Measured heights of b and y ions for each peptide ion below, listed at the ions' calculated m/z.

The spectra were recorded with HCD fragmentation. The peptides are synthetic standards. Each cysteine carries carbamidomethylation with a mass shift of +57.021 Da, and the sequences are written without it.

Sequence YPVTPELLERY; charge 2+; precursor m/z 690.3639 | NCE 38
moz:182.08 I:0.01 ann:y1
moz:261.12 I:0.29 ann:b2
moz:338.18 I:0.10 ann:y2
moz:360.19 I:0.07 ann:b3
moz:460.25 I:0.10 ann:y7^2+
moz:461.24 I:0.08 ann:b4
moz:467.22 I:0.04 ann:y3
moz:510.77 I:0.02 ann:y8^2+
moz:580.31 I:0.08 ann:y4
moz:599.83 I:0.03 ann:b10^2+
moz:608.83 I:0.01 ann:y10^2+
moz:693.39 I:0.22 ann:y5
moz:822.44 I:0.12 ann:y6
moz:919.49 I:1.00 ann:y7
moz:1020.54 I:0.45 ann:y8
moz:1119.60 I:0.31 ann:y9
moz:1198.65 I:0.01 ann:b10
moz:1216.66 I:0.08 ann:y10

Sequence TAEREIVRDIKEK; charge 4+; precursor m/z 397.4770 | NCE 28
moz:147.11 I:0.06 ann:y1
moz:173.09 I:0.04 ann:b2
moz:229.62 I:0.01 ann:b4^2+
moz:259.17 I:0.11 ann:y4^2+
moz:276.16 I:0.03 ann:y2
moz:294.14 I:0.01 ann:b5^2+
moz:357.52 I:0.01 ann:b9^3+
moz:377.22 I:0.01 ann:y9^3+
moz:394.73 I:0.01 ann:y6^2+
moz:404.25 I:0.04 ann:y3
moz:429.26 I:0.03 ann:y10^3+
moz:437.92 I:0.01 ann:b11^3+
moz:444.27 I:0.02 ann:y7^2+
moz:458.24 I:0.01 ann:b4
moz:472.27 I:0.51 ann:y11^3+
moz:478.27 I:0.01 ann:b8^2+
moz:480.93 I:0.02 ann:b12^3+
moz:495.95 I:1.00 ann:y12^3+
moz:500.81 I:0.02 ann:y8^2+
moz:517.33 I:0.01 ann:y4
moz:535.78 I:0.16 ann:b9^2+
moz:565.33 I:0.01 ann:y9^2+
moz:587.28 I:0.01 ann:b5
moz:592.33 I:0.01 ann:b10^2+
moz:632.36 I:0.01 ann:y5
moz:643.38 I:0.01 ann:y10^2+
moz:656.37 I:0.02 ann:b11^2+
moz:700.36 I:0.01 ann:b6

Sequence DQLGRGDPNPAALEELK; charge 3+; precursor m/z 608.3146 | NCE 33
moz:147.11 I:0.70 ann:y1
moz:244.09 I:0.54 ann:b2
moz:260.20 I:0.34 ann:y2
moz:357.18 I:0.04 ann:b3
moz:371.68 I:0.06 ann:b7^2+
moz:389.24 I:0.15 ann:y3
moz:420.20 I:0.06 ann:b8^2+
moz:435.75 I:0.56 ann:y8^2+
moz:477.23 I:0.09 ann:b9^2+
moz:518.28 I:0.24 ann:y4
moz:525.75 I:0.09 ann:b10^2+
moz:561.27 I:0.04 ann:b11^2+
moz:570.30 I:0.04 ann:b5
moz:627.32 I:0.18 ann:b6
moz:627.32 I:0.18 ann:y12^2+
moz:631.37 I:0.26 ann:y5
moz:653.33 I:0.04 ann:b13^2+
moz:702.40 I:0.83 ann:y6
moz:733.88 I:0.11 ann:y14^2+
moz:742.35 I:1.00 ann:b7
moz:773.44 I:0.37 ann:y7
moz:790.43 I:0.22 ann:y15^2+
moz:838.92 I:0.03 ann:b16^2+
moz:839.40 I:0.15 ann:b8
moz:870.49 I:0.66 ann:y8
moz:953.44 I:0.93 ann:b9
moz:984.54 I:0.05 ann:y9
moz:1081.59 I:0.06 ann:y10

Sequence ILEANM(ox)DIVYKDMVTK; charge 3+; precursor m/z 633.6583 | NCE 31
moz:147.11 I:0.64 ann:y1
moz:227.18 I:1.00 ann:b2
moz:248.16 I:0.39 ann:y2
moz:478.27 I:0.14 ann:y4
moz:593.30 I:0.21 ann:y5
moz:736.86 I:0.56 ann:y12^2+
moz:772.38 I:0.61 ann:y13^2+
moz:836.90 I:0.90 ann:y14^2+
moz:884.45 I:0.80 ann:y7
moz:893.44 I:0.60 ann:y15^2+
moz:983.52 I:0.63 ann:y8
moz:1096.61 I:0.16 ann:y9

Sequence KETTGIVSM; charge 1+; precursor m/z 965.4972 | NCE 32
moz:258.14 I:0.20 ann:b2
moz:359.19 I:0.21 ann:b3
moz:460.24 I:0.18 ann:b4
moz:517.26 I:0.16 ann:b5
moz:630.35 I:1.00 ann:b6
moz:729.41 I:0.71 ann:b7
moz:816.45 I:0.23 ann:b8

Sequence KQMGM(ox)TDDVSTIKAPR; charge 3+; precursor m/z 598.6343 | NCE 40
moz:175.12 I:1.00 ann:y1
moz:257.16 I:0.09 ann:b2
moz:272.17 I:0.30 ann:y2
moz:343.21 I:0.45 ann:y3
moz:386.74 I:0.07 ann:y7^2+
moz:388.20 I:0.08 ann:b3
moz:445.22 I:0.06 ann:b4
moz:471.30 I:0.77 ann:y4
moz:584.39 I:0.36 ann:y5
moz:601.82 I:0.09 ann:y11^2+
moz:685.44 I:0.27 ann:y6
moz:769.37 I:0.06 ann:y14^2+
moz:772.47 I:0.69 ann:y7
moz:871.54 I:0.16 ann:y8
moz:923.36 I:0.20 ann:b8
moz:986.56 I:0.09 ann:y9
moz:1202.64 I:0.08 ann:y11

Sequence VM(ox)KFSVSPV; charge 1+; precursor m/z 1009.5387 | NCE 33
moz:215.14 I:0.48 ann:y2
moz:247.11 I:1.00 ann:b2
moz:302.17 I:0.24 ann:y3
moz:375.21 I:0.44 ann:b3
moz:522.27 I:0.70 ann:b4
moz:609.31 I:0.65 ann:b5
moz:635.34 I:0.12 ann:y6
moz:708.37 I:0.37 ann:b6
moz:763.43 I:0.34 ann:y7
moz:795.41 I:0.45 ann:b7
moz:892.46 I:0.13 ann:b8
moz:910.47 I:0.57 ann:y8

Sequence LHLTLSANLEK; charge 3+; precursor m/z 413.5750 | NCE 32
moz:147.11 I:0.29 ann:y1
moz:251.15 I:1.00 ann:b2
moz:276.16 I:0.35 ann:y2
moz:364.23 I:0.46 ann:b3
moz:389.24 I:0.22 ann:y3
moz:465.28 I:0.56 ann:b4
moz:503.28 I:0.47 ann:y4
moz:574.32 I:0.35 ann:y5
moz:578.37 I:0.13 ann:b5
moz:661.35 I:0.48 ann:y6
moz:665.40 I:0.06 ann:b6

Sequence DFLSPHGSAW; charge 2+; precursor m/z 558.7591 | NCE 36
moz:205.10 I:0.40 ann:y1
moz:263.10 I:1.00 ann:b2
moz:276.13 I:0.11 ann:y2
moz:371.17 I:0.03 ann:y7^2+
moz:376.19 I:0.09 ann:b3
moz:420.19 I:0.04 ann:y4
moz:427.71 I:0.01 ann:y8^2+
moz:463.22 I:0.03 ann:b4
moz:557.25 I:0.83 ann:y5
moz:654.30 I:0.66 ann:y6
moz:697.33 I:0.02 ann:b6
moz:741.33 I:0.34 ann:y7
moz:754.35 I:0.02 ann:b7
moz:841.38 I:0.05 ann:b8
moz:854.42 I:0.21 ann:y8
moz:912.42 I:0.02 ann:b9

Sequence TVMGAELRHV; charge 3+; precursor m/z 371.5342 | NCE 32
moz:118.09 I:0.07 ann:y1
moz:201.12 I:0.17 ann:b2
moz:255.15 I:0.17 ann:y2
moz:262.67 I:0.03 ann:y4^2+
moz:327.19 I:0.04 ann:y5^2+
moz:362.71 I:0.07 ann:y6^2+
moz:391.22 I:0.18 ann:y7^2+
moz:411.25 I:0.12 ann:y3
moz:456.74 I:0.08 ann:y8^2+
moz:524.33 I:0.41 ann:y4
moz:653.37 I:0.30 ann:y5
moz:724.41 I:0.22 ann:y6
moz:781.43 I:1.00 ann:y7
moz:912.47 I:0.05 ann:y8

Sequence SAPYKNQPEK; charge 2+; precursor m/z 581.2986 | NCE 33
moz:147.11 I:0.19 ann:y1
moz:159.08 I:0.12 ann:b2
moz:256.13 I:0.04 ann:b3
moz:276.16 I:0.03 ann:y2
moz:373.21 I:0.15 ann:y3
moz:453.74 I:0.11 ann:y7^2+
moz:501.27 I:0.03 ann:y4
moz:502.26 I:1.00 ann:y8^2+
moz:537.78 I:0.08 ann:y9^2+
moz:615.31 I:0.15 ann:y5
moz:743.40 I:0.27 ann:y6
moz:789.39 I:0.06 ann:b7
moz:906.47 I:0.28 ann:y7
moz:1003.52 I:0.31 ann:y8